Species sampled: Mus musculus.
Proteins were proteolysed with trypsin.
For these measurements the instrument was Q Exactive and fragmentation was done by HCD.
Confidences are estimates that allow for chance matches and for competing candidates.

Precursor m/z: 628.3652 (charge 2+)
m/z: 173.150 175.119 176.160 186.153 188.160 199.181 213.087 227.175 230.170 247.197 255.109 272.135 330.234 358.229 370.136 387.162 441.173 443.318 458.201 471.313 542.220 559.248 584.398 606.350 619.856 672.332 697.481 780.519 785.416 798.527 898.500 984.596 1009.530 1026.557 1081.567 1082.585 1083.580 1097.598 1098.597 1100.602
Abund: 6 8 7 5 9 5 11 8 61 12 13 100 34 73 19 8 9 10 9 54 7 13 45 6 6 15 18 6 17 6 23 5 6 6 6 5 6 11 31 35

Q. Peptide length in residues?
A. 9 amino acid residues.

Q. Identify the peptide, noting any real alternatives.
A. (tmt)-QLLLTADD(-h2o)R
ID confidence: fairly high, 90%
Also possible: none

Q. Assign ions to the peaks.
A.
mz,ion
272.14,y2
358.23,b1
230.17,tag ion
471.31,b2
584.40,b3
330.23,a1
898.50,y8
370.14,y3-NH3
697.48,b4
785.42,y7
672.33,y6
255.11,y2-NH3
559.25,y5
443.32,a2
441.17,y4-NH3
458.20,y4
227.18,int(LL)
387.16,y3
175.12,y1
542.22,y5-NH3
798.53,b5
619.86,p-NH3++
780.52,b5-H2O
199.18,int(LL-CO)
984.60,b7

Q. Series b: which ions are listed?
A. b1, b2, b3, b4, b5 and b7.